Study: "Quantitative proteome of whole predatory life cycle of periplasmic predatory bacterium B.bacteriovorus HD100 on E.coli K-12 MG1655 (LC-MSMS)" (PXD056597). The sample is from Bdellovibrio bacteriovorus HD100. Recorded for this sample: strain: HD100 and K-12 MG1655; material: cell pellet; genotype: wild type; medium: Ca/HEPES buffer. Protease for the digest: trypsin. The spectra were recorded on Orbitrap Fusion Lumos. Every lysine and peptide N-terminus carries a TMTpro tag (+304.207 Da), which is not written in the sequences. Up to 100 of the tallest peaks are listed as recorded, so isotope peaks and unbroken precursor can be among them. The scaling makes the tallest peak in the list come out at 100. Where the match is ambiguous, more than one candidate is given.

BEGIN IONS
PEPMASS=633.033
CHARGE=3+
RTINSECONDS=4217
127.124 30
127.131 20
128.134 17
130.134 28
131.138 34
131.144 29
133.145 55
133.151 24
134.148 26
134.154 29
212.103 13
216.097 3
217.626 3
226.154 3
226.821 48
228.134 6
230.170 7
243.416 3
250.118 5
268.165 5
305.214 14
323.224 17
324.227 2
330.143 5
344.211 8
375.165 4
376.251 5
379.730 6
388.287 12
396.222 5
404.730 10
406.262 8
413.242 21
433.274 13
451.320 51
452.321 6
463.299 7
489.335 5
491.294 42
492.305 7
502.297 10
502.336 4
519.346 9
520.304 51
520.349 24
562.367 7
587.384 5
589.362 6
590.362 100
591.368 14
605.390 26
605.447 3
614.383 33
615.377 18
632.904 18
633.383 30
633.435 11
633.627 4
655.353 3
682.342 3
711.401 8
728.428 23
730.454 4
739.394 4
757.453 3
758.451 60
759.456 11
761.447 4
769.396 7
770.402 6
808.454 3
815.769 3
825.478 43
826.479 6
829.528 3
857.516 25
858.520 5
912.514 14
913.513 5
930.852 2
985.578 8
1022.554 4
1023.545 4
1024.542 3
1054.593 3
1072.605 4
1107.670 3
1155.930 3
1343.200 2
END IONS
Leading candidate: WVPAVQSPNYK [0.99]
Formula: C77[13C]14H139N17[15N]4O22
Theoretical neutral mass: 1896.0755 Da
Bonds covered: 9 of 10
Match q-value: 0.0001
Observed mass: 1896.077 Da
Stretches of unproven order: P3-A4
Fragment ions:
- 127.124: tag reporter
- 127.131: tag reporter
- 128.134: tag reporter
- 130.134: tag reporter
- 131.138: tag reporter
- 131.144: tag reporter
- 133.145: tag reporter
- 133.151: tag reporter
- 134.148: tag reporter
- 134.154: tag reporter
- 212.103: int PN
- 216.097: int QS
- 228.134: int VQ
- 268.165: int VPA
- 305.214: whole tag
- 375.165: int PNY
- 396.222: int PAVQ
- 404.730: y4-NH3++
- 413.242: y4++
- 451.320: y1+
- 452.321: y1+ M+1
- 463.299: a1+
- 491.294: b1+
- 562.367: a2+
- 590.362: b2+
- 591.368: b2+ M+1
- 614.383: y2+
- 711.401: y3-NH3+
- 728.428: y3+
- 730.454: a4+
- 758.451: b4+
- 759.456: b4+ M+1
- 808.454: y4-NH3+
- 825.478: y4+
- 826.479: y4+ M+1
- 829.528: a5+
- 857.516: b5+
- 858.520: b5+ M+1
- 912.514: y5+
- 913.513: y5+ M+1
- 985.578: b6+
- 1022.554: y6-H2O+
- 1023.545: y6-NH3+
- 1024.542: y6-NH3+ M+1
- 1054.593: b7-H2O+
- 1072.605: b7+